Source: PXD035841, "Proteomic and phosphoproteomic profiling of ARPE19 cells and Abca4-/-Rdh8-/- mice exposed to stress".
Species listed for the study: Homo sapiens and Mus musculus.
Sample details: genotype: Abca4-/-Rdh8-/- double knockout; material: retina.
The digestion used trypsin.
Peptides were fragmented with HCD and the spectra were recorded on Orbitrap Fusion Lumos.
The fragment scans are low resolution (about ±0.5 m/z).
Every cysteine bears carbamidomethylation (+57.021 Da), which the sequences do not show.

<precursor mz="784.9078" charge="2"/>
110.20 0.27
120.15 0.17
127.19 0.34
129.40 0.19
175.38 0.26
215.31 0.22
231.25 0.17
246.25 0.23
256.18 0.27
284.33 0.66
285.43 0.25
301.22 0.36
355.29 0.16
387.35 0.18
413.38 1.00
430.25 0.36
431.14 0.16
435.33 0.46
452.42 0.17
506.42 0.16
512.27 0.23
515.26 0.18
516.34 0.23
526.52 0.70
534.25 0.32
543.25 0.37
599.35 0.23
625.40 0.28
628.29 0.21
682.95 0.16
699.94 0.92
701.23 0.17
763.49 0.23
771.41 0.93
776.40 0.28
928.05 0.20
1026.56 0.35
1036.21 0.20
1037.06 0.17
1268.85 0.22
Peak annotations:
452.42,y3
599.35,y4
771.41,y6
1026.56,y9
1268.85,y11
301.22,b2
430.25,b3
543.25,b4
625.40,b5-NH3
515.26,a4
120.15,imm F
Candidate peptides:
- K[+43.0058]EEIVGVATFYNR (90%)
Modified residues: carbamylation on K1
Calculated mass: 1567.7995 Da
Mass error: +1.0 ppm
Intensity explained: 29%
Bonds covered: 6 of 12
Measured neutral mass: 1567.801 Da